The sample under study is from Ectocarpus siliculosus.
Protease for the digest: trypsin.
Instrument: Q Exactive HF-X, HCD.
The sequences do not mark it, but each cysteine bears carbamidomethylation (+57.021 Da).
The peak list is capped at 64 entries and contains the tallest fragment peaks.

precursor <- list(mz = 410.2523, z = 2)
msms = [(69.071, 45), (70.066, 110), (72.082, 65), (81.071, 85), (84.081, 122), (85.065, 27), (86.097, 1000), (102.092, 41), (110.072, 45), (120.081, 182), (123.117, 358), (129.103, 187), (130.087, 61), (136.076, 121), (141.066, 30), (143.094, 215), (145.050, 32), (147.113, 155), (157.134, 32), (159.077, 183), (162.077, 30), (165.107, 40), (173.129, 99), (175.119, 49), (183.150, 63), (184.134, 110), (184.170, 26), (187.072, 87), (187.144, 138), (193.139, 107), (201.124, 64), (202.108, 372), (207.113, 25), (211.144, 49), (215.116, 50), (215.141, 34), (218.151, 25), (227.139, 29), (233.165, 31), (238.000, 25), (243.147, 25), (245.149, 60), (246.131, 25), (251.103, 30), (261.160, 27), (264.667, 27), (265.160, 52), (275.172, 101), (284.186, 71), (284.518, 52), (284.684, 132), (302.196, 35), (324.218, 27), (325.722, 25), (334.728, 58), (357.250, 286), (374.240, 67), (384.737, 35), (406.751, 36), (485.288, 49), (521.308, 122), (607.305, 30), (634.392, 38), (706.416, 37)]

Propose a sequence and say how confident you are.
1. ISYVPIK (90%)

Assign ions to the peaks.
  70.066 immonium P
  72.082 immonium V
  84.081 immonium K-NH3
  86.097 immonium L/I
  129.103 y1-H2O
  130.087 y1-NH3
  136.076 immonium Y
  147.113 y1
  173.129 a2
  201.124 b2
  357.250 y3
  706.416 y6

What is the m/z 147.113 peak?
At m/z 147.113 the ion is y1, which denotes the last residue (K), charge 1+.